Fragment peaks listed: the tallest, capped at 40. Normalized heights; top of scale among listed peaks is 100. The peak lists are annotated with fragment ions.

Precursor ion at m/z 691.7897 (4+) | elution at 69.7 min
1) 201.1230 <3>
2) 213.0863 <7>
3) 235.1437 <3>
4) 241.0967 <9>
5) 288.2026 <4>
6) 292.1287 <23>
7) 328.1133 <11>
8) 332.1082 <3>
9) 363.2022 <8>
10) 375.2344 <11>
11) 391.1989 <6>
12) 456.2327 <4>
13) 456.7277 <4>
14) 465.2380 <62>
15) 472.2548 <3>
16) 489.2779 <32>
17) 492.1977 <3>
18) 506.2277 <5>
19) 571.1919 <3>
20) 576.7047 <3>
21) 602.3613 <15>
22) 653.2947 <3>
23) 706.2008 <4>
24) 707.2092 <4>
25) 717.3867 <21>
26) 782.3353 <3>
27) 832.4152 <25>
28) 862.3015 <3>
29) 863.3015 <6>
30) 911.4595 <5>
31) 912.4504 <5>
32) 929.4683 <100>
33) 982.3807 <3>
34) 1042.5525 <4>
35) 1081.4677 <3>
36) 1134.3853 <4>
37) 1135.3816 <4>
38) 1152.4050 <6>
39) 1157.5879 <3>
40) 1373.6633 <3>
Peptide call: unidentified
Measured neutral mass: 2763.130 Da

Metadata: Sample origin: Homo sapiens. The study examines how the E3 ubiquitin ligase SMURF2 regulates the RNA editing enzyme ADAR1p110 and its protein-protein interactions. Tagged ADAR1p110 or MYC-tagged proteins were immunoprecipitated from transduced HEK-293T cells and the co-purified proteins were identified by LC-MS/MS. Conditions of this sample: strain: HEK-293T; material: cells. Proteins were subjected to digestion with trypsin. Run on Q Exactive, fragmented with HCD.